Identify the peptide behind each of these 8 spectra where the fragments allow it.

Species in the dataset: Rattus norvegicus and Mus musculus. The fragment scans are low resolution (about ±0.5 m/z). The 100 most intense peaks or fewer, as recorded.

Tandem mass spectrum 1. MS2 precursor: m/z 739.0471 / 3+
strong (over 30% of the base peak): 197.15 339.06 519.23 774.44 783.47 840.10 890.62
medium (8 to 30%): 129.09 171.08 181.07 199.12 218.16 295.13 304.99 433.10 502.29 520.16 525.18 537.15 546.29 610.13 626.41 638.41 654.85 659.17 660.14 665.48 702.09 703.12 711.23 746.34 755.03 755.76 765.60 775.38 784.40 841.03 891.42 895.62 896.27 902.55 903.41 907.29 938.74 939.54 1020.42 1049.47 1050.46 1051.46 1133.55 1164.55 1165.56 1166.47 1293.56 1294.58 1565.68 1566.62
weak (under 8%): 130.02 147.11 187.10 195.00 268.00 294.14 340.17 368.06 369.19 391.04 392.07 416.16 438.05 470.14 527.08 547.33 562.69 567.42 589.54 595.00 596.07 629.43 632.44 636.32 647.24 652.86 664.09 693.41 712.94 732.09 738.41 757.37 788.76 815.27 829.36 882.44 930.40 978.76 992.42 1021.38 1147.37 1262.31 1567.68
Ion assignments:
m/z 129.09: y1-H2O
m/z 147.11: y1
m/z 197.15: a2
m/z 218.16: y2
m/z 304.99: y3
m/z 339.06: b3
m/z 416.16: y4-NH3
m/z 433.10: y4
m/z 519.23: b5-H2O
m/z 525.18: y9++
m/z 537.15: b5
m/z 546.29: y5
m/z 547.33: y5 13C
m/z 626.41: y17+++
m/z 638.41: y11-H2O++
m/z 647.24: y11++
m/z 659.17: y6
m/z 660.14: y6 13C
m/z 711.23: y12++
m/z 755.03: y13++
m/z 757.37: y7-NH3
m/z 774.44: y7
m/z 775.38: y7 13C
m/z 783.47: y14++
m/z 840.10: y15++
m/z 890.62: y16++
m/z 902.55: y8
m/z 903.41: y8 13C
m/z 938.74: y17++
m/z 1049.47: y9
m/z 1050.46: y9 13C
m/z 1164.55: y10
m/z 1165.56: y10 13C
m/z 1293.56: y11
m/z 1294.58: y11 13C
m/z 1565.68: y14
m/z 1566.62: y14 13C
Peptide call: (-17.03)-QINPTLGSQEDFKDLLQSAK (0.99)
Matched intensity: 57%

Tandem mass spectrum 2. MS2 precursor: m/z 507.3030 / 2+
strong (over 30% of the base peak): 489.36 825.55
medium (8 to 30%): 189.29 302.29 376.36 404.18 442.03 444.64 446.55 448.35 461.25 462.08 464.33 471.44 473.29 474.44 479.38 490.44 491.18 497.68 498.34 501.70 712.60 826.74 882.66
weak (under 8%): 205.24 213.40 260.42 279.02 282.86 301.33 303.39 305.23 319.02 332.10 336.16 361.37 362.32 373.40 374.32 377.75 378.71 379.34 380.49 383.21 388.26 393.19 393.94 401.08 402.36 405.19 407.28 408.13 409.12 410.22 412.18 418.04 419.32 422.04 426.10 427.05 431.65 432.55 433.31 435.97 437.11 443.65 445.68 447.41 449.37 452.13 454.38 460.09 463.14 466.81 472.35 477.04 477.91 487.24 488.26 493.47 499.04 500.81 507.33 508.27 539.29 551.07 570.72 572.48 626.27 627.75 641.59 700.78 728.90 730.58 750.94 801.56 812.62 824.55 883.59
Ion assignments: none
Peptide call: no reliable match

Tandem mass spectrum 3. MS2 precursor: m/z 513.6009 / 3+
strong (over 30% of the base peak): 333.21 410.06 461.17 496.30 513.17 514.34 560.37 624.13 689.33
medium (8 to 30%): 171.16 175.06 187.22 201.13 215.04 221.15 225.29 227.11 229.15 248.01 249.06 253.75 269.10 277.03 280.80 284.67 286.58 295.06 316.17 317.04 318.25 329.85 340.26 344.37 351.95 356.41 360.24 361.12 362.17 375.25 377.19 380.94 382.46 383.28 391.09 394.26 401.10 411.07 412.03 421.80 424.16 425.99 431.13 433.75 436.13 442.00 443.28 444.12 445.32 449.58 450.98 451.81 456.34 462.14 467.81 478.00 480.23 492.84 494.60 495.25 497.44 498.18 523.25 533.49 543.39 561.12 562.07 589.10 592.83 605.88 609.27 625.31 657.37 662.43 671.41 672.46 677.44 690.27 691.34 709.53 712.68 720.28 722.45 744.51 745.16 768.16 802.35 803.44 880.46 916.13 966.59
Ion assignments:
m/z 175.06: y1
m/z 215.04: b2
m/z 333.21: y3
m/z 362.17: b3
m/z 461.17: y4
m/z 462.14: y4 13C
m/z 560.37: y5
m/z 624.13: b5
m/z 625.31: b5 13C
m/z 689.33: y6
m/z 690.27: y6 13C
m/z 802.35: y7
Peptide call: TIFM(+15.99)DLIEVQSAR (0.99)
Matched intensity: 22%

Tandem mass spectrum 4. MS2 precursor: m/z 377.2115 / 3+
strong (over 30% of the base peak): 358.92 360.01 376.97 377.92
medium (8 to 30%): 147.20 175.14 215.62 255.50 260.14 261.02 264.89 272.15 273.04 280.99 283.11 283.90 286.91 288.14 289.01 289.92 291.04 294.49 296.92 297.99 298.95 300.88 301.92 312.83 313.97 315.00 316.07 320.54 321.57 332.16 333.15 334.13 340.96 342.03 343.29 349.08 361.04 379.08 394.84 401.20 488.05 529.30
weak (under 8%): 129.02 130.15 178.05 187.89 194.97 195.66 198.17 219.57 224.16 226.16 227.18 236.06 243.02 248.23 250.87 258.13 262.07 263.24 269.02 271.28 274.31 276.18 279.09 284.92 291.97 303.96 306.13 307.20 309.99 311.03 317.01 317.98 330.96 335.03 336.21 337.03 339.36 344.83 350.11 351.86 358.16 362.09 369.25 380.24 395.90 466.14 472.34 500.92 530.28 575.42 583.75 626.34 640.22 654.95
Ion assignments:
m/z 175.14: y1
m/z 288.14: y2
m/z 358.92: y3
m/z 472.34: b4
m/z 529.30: y4
m/z 530.28: y4 13C
Peptide call: LQETEK(+42.01)ALR (0.85) / another sequence or form (0.15)
Matched intensity: 15%

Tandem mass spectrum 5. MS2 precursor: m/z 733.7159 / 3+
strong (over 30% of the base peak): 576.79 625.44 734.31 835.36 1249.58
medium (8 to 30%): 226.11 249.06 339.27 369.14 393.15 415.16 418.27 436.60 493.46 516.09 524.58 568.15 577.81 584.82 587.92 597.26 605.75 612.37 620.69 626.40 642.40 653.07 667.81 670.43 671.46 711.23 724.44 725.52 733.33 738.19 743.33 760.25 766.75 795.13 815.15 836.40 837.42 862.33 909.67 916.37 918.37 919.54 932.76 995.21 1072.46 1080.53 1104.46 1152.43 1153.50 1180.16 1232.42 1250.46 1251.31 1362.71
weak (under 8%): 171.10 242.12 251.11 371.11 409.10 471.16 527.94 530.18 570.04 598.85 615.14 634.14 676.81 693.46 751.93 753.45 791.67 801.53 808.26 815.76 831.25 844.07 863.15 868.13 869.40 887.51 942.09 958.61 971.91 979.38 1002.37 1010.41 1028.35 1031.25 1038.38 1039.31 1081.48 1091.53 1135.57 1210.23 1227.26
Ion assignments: none
Peptide call: no peptide assigned

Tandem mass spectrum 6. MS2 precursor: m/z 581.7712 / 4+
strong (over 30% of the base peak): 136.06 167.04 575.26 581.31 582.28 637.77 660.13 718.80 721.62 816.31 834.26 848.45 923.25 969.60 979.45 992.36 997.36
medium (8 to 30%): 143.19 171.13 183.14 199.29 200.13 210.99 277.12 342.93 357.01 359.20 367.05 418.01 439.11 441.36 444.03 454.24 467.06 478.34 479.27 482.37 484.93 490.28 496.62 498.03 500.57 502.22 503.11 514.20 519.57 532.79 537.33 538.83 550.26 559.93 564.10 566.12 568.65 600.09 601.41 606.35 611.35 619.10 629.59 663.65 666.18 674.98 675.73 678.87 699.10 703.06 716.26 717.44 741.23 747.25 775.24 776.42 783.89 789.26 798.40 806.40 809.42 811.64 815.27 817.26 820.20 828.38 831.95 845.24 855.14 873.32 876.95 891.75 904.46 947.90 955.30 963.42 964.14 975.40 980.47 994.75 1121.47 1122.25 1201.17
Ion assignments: none
Peptide call: not identified

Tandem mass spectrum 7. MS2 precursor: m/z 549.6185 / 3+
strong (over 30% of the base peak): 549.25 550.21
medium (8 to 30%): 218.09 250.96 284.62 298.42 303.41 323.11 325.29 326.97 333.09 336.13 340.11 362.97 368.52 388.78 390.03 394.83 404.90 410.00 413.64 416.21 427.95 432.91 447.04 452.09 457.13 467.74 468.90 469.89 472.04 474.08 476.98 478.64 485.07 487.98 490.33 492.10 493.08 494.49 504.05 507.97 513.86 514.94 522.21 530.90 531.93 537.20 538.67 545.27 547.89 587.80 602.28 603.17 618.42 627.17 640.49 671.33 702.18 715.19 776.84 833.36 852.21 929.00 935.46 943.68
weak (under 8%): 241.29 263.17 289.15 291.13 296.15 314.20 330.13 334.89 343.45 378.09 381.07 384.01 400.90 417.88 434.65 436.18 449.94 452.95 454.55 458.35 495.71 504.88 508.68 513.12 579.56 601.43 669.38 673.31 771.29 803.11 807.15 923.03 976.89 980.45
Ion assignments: none
Peptide call: no confident match

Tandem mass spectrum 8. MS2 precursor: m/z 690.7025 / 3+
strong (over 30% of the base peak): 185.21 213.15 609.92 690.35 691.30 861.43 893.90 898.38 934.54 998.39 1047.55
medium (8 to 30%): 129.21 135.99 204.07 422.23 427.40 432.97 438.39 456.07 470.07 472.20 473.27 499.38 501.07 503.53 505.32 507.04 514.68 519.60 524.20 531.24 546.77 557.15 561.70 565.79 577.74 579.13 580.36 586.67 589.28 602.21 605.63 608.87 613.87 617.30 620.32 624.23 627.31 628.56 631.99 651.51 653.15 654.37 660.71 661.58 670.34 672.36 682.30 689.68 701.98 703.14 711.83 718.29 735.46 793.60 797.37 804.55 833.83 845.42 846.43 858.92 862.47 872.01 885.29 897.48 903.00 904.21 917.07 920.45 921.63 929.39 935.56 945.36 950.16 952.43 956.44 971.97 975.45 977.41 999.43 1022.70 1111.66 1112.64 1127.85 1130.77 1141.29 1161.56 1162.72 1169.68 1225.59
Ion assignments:
m/z 135.99: imm Y
m/z 185.21: a2
m/z 213.15: b2
m/z 473.27: y4
m/z 605.63: b11++
m/z 620.32: y5
m/z 670.34: y12++
m/z 845.42: b8
m/z 861.43: y8
m/z 862.47: y8 13C
m/z 893.90: y16++
m/z 929.39: y17++
m/z 998.39: y9
m/z 999.43: y9 13C
m/z 1111.66: y10
m/z 1112.64: y10 13C
m/z 1225.59: y11
Peptide call: VLAGYNNLNLHGIAM(+15.99)NAIR (0.99)
Matched intensity: 22%